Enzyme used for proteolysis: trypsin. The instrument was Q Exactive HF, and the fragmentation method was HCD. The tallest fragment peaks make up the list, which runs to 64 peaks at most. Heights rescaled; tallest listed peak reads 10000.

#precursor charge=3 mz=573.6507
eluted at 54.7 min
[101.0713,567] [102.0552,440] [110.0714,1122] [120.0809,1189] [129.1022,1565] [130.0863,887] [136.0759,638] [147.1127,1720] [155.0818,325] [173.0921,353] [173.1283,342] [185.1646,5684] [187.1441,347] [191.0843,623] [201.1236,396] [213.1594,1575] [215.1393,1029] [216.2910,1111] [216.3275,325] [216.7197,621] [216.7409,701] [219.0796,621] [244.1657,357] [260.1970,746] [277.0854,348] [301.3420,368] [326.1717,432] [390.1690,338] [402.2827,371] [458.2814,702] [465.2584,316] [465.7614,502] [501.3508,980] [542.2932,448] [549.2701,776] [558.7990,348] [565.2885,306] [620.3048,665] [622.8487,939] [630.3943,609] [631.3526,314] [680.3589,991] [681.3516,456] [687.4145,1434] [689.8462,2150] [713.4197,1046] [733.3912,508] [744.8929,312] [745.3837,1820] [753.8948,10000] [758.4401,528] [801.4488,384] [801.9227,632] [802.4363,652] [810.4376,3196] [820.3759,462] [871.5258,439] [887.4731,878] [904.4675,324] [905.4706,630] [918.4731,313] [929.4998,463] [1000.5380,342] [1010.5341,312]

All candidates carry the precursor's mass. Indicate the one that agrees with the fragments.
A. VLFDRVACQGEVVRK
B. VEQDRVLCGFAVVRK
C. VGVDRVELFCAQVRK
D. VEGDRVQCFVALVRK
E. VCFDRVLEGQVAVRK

Option A, VLFDRVACQGEVVRK.

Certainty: very high
Fragment assignments: immonium Q 101.0713 | immonium E 102.0552 | immonium F 120.0809 | y(1)-H2O 129.1022 | y(1)-NH3 130.0863 | y(1) 147.1127 | a(2) 185.1646 | b(2) 213.1594 | y(3) 402.2827 | y(4) 501.3508 | y(11)²⁺ 622.8487 | y(5) 630.3943 | b(5) 631.3526 | y(12)²⁺ 680.3589 | y(6) 687.4145 | y(13)-H2O²⁺ 744.8929 | y(13)-NH3²⁺ 745.3837 | y(13)²⁺ 753.8948 | y(14)-NH3²⁺ 801.9227 | y(14)²⁺ 810.4376 | b(8) 904.4675 | y(8) 918.4731